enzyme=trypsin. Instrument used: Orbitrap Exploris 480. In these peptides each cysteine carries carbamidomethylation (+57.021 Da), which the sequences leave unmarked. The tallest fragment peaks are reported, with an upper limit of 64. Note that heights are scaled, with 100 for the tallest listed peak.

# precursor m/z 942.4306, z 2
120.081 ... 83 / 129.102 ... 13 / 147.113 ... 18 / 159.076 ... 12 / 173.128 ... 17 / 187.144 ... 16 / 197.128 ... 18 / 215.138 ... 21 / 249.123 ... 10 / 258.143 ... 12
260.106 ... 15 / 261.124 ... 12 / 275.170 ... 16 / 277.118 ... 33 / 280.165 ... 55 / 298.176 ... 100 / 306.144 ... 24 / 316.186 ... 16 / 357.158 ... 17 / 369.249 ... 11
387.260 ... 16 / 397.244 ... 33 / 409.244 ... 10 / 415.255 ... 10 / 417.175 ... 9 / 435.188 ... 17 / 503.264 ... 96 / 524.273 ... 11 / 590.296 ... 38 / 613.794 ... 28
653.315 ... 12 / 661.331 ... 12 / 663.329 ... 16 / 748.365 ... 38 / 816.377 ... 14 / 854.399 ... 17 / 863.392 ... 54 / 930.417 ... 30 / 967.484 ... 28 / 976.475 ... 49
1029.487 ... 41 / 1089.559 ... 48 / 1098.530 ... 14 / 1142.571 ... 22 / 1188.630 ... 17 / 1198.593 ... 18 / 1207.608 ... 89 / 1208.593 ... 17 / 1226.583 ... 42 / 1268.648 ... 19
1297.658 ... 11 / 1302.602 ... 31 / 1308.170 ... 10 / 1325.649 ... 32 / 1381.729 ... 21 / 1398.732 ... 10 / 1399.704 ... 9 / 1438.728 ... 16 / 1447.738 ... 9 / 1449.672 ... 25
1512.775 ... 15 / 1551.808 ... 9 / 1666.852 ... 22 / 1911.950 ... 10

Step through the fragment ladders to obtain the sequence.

The 2+ precursor ion, m/z 942.4306, has neutral mass 1882.847 Da.

The y ions, taken from the C-terminus, build up from water plus a proton (19.018):
y1 147.113: +128.095 = K
y3 409.244: +262.131 = tentatively V + Y, order unknown
y4 524.273: +115.029 = D
y5 653.315: +129.042 = E
y6 816.377: +163.062 = Y
y7 930.417: +114.040 = N
y8 1029.487: +99.070 = V
y9 1142.571: +113.084 = L/I
y10 1302.602: +160.031 = C(+57.02)
y11 1449.672: +147.070 = F
Intact peptide (MH+) less the final y ion: 434.18 = an unread stretch

b series from the N-terminal end, starting value H+ (1.007):
b2 159.076: +158.069 = tentatively A + S, or G + T, order unknown
b3 306.144: +147.068 = F
b4 435.188: +129.044 = E

Putting the steps together: [158.069 Da]FEFCLVNYED[262.131 Da]K. This is not a full sequence. Mass does not tell L from I, so L stands for either.

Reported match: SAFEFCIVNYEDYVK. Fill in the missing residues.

158.069 Da is SA, whose residues add up to 158.069.
262.131 Da is YV, whose residues add up to 262.132.
Peptide mass: 1882.845 Da (calculated).

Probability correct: 99%
What each peak is:
- imm. F, 120.08
- y_1-H2O, 129.10
- y_1, 147.11
- b_2, 159.08
- b_3, 306.14
- y_3, 409.24
- b_4-H2O, 417.18
- b_4, 435.19
- y_4, 524.27
- y_5, 653.32
- y_6, 816.38
- y_13++, 863.39
- y_7, 930.42
- y_8, 1029.49
- y_9, 1142.57
- y_10, 1302.60
- y_11, 1449.67